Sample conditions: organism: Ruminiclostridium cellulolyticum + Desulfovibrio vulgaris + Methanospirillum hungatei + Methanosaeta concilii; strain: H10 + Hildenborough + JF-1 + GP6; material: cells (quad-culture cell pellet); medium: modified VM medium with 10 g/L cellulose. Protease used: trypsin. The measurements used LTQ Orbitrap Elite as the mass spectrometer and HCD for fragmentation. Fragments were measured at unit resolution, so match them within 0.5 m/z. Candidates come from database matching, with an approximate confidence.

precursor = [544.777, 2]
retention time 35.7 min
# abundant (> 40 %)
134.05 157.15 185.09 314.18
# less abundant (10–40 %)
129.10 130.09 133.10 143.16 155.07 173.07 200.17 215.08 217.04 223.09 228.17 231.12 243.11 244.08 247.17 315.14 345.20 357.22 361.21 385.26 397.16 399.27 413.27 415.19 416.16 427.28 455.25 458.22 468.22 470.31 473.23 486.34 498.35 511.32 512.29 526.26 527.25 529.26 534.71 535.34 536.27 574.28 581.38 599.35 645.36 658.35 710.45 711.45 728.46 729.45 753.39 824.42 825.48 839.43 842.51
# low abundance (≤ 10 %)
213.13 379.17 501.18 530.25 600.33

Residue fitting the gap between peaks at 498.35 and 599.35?
Gap: 101.00 | Match: threonine (T) | Residue mass: 101.05

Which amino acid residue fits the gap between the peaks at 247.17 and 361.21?
The gap is 114.04, which matches asparagine (N), residue mass 114.04.

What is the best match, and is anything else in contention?
AIEIATENLD 0.99

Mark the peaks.
y1 134.05; a2 157.15; b2 185.09; y2 247.17; b3 314.18; y3 361.21; a4 399.27; b4 427.28; y4-NH3 473.23; b5 498.35; y5-NH3 574.28; b6-H2O 581.38; b6 599.35; b7 728.46; b8-H2O 824.42; b8 842.51

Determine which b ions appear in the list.
b2, b3, b4, b5, b6, b7 and b8.

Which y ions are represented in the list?
y1, y2 and y3.

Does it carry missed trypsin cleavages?
No missed sites.

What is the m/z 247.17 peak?
The peak at m/z 247.17 is the ion y2, which here means the last 2 residues (LD), charge 1+.